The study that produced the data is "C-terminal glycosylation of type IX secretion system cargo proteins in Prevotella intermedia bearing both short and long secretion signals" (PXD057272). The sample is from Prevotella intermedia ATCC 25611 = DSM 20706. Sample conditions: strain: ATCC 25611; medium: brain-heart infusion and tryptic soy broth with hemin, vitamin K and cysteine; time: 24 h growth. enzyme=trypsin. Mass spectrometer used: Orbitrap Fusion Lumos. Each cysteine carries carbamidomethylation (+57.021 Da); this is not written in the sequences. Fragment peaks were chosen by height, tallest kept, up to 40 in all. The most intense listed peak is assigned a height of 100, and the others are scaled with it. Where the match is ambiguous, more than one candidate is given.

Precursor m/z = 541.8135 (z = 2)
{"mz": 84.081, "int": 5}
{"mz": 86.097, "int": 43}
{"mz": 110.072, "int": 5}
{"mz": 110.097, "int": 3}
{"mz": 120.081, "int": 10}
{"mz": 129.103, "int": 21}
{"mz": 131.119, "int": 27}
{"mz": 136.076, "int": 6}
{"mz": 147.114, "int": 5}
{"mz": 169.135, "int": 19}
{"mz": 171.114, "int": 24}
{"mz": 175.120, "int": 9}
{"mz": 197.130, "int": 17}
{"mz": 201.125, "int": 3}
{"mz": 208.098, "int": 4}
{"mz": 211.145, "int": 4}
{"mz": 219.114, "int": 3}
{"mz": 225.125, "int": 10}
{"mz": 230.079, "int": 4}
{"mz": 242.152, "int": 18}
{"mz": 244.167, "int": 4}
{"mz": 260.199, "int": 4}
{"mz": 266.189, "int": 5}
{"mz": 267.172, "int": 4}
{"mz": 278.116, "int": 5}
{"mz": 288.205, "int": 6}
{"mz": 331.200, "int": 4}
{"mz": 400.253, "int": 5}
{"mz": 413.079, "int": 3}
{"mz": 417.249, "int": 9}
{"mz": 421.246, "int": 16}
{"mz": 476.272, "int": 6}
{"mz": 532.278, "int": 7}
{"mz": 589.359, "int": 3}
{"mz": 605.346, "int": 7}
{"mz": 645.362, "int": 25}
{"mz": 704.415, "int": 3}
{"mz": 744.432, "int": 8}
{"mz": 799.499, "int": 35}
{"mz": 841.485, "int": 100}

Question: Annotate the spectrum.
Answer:
m/z 175.120: y1
m/z 288.205: y2
m/z 417.249: y3
m/z 532.278: y4
m/z 645.362: y5
m/z 744.432: y6
m/z 841.485: y7
m/z 421.246: y7++
m/z 242.152: b2
m/z 476.272: y8-H2O++
m/z 225.125: b2-NH3
m/z 169.135: internal PV-CO
m/z 197.130: internal PV
m/z 86.097: L/I immonium

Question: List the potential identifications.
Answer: LQPVIDELR (prob. 99%)

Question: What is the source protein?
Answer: Proline--tRNA ligase (proS, A0A2M8M3A4), residues 324 to 332.

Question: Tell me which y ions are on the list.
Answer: y1, y2, y3, y4, y5, y6 and y7.